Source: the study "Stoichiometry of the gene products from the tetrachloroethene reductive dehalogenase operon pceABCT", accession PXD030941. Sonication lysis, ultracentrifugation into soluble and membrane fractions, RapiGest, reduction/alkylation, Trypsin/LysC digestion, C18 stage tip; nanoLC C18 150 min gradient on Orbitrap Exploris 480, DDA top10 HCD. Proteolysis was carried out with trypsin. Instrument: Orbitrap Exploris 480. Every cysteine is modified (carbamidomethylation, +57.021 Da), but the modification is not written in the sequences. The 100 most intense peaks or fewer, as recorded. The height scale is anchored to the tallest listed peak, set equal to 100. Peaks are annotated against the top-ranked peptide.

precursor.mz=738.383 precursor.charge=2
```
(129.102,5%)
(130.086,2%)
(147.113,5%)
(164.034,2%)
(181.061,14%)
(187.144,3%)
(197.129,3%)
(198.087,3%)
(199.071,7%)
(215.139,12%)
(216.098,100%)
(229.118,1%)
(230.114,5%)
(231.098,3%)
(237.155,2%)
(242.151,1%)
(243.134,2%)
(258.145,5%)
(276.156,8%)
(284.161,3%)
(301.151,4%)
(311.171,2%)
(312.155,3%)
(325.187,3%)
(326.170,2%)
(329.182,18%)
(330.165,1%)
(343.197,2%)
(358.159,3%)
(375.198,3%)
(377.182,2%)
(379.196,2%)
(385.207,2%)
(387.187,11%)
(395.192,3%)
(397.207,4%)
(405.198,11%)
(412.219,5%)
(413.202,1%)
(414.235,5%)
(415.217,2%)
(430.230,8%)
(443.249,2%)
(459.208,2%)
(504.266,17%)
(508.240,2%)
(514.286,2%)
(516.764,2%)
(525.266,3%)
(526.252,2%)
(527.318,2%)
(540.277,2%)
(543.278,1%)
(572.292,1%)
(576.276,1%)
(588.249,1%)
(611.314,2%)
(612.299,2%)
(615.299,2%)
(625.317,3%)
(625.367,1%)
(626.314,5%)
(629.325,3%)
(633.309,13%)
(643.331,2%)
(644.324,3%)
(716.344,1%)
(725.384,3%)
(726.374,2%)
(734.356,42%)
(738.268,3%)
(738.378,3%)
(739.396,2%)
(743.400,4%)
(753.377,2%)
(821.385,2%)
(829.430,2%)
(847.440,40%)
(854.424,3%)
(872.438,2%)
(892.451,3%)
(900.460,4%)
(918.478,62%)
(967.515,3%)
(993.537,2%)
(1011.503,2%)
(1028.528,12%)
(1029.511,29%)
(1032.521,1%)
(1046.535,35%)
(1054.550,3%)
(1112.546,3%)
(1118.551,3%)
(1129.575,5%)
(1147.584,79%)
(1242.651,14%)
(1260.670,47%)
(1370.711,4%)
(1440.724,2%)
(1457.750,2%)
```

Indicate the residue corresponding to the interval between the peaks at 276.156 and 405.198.
Observed difference: 129.042. Matching residue: glutamate (E). Residue mass: 129.043.

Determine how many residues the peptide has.
Its length is 13 residues.

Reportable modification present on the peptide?
Negative.

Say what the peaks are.
147.113 -> y1 | 276.156 -> y2 | 405.198 -> y3 | 504.266 -> y4 | 633.309 -> y5 | 734.356 -> y6 | 847.440 -> y7 | 918.478 -> y8 | 1046.535 -> y9 | 1147.584 -> y10 | 1260.670 -> y11 | 216.098 -> b2 | 329.182 -> b3 | 430.230 -> b4 | 629.325 -> b6 | 129.102 -> y1-H2O | 130.086 -> y1-NH3 | 258.145 -> y2-H2O | 387.187 -> y3-H2O | 615.299 -> y5-H2O | 716.344 -> y6-H2O | 829.430 -> y7-H2O | 415.217 -> y7-H2O^2+ | 900.460 -> y8-H2O | 1028.528 -> y9-H2O | 1029.511 -> y9-NH3 | 1129.575 -> y10-H2O | 1242.651 -> y11-H2O | 1370.711 -> y12-H2O | 198.087 -> b2-H2O | 199.071 -> b2-NH3 | 311.171 -> b3-H2O | 312.155 -> b3-NH3 | 412.219 -> b4-H2O | 413.202 -> b4-NH3 | 540.277 -> b5-H2O | 611.314 -> b6-H2O | 612.299 -> b6-NH3 | 725.384 -> b7-NH3 | 1054.550 -> b10-NH3 | 738.378 -> precursor^2+ | 187.144 -> internal-LT-CO | 197.129 -> internal-LT-H2O | 215.139 -> internal-LT | 229.118 -> internal-EV | 230.114 -> internal-TQ | 231.098 -> internal-TE | 242.151 -> internal-QL | 301.151 -> internal-TQA | 325.187 -> internal-QLT-H2O | 330.165 -> internal-TEV | 343.197 -> internal-QLT | 358.159 -> internal-EVE | 414.235 -> internal-LTQA | 443.249 -> internal-LTEV | 459.208 -> internal-TEVE

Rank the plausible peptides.
  SQLTQALTEVEEK, probability 99%

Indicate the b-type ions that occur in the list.
b2, b3, b4 and b6.

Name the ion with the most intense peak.
The signal at m/z 216.098 is annotated b2: the first 2 residues (SQ), charge 1+.

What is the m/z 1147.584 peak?
m/z 1147.584, ion y10, the last 10 residues (TQALTEVEEK), charge 1+.

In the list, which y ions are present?
y1, y2, y3, y4, y5, y6, y7, y8, y9, y10 and y11.